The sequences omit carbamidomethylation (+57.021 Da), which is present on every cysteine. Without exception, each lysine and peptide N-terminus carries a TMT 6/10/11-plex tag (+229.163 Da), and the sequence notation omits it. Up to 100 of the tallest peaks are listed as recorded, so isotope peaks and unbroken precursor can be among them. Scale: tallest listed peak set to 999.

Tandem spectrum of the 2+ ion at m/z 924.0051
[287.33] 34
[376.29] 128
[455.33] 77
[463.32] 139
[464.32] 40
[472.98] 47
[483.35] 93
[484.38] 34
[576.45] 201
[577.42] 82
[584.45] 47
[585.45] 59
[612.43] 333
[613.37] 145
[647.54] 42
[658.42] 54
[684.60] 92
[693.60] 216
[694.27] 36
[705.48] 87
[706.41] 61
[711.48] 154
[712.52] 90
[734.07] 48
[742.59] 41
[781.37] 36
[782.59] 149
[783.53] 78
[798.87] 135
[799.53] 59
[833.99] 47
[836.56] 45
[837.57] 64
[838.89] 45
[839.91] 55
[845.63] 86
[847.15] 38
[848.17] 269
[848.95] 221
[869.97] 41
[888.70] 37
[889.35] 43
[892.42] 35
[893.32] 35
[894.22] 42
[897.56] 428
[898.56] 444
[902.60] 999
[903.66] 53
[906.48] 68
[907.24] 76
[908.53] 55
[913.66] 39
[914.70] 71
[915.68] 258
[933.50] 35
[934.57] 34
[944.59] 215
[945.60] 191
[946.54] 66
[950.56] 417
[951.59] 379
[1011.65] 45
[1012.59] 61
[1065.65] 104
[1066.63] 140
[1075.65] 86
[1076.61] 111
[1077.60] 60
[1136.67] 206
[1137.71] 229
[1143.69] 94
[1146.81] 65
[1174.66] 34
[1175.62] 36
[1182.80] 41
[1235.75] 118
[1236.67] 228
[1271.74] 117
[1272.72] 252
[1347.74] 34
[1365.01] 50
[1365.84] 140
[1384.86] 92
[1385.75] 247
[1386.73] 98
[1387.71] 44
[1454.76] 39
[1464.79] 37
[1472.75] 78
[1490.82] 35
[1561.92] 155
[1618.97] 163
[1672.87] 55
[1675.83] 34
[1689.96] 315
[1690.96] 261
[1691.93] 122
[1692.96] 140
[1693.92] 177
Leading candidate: GPVEVADNMELSK (99%)
PTMs: only the fixed ones; Calculated mass: 1845.9912 Da; Cleavages seen: 11 of 12; Protein's organism: Homo sapiens; Stretches of unproven order: P2-V3
Fragment annotation: 376.29 y1 | 463.32 y2 | 576.45 y3 | 705.48 y4 | 836.56 y5 | 950.56 y6 | 1065.65 y7 | 1136.67 y8 | 1235.75 y9 | 287.33 b1 | 483.35 b3 | 612.43 b4 | 711.48 b5 | 782.59 b6 | 897.56 b7 | 1011.65 b8 | 1271.74 b10 | 1384.86 b11 | 933.50 y6-NH3 | 1347.74 y10-NH3 | 693.60 b5-H2O | 1454.76 b12-NH3 | 455.33 a3 | 584.45 a4 | 464.32 y2+i | 484.38 b3+i | 577.42 y3+i | 613.37 b4+i | 712.52 b5+i | 783.53 b6+i

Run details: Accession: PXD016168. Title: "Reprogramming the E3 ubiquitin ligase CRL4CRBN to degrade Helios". Taxon: Homo sapiens. Conditions of this sample: run type: fraction series; strain: Jurkat; material: cells; health: T-cell acute lymphoblastic leukemia cell line; time: 4 hours; tmt channels: vehicle (DMSO) x3, ALV1 1 µM, ALV2 1 µM; fraction: 19. Proteolysis: trypsin. Instrument = Orbitrap Fusion Lumos; fragmentation = CID. Expect fragment mass errors of up to 0.5 m/z.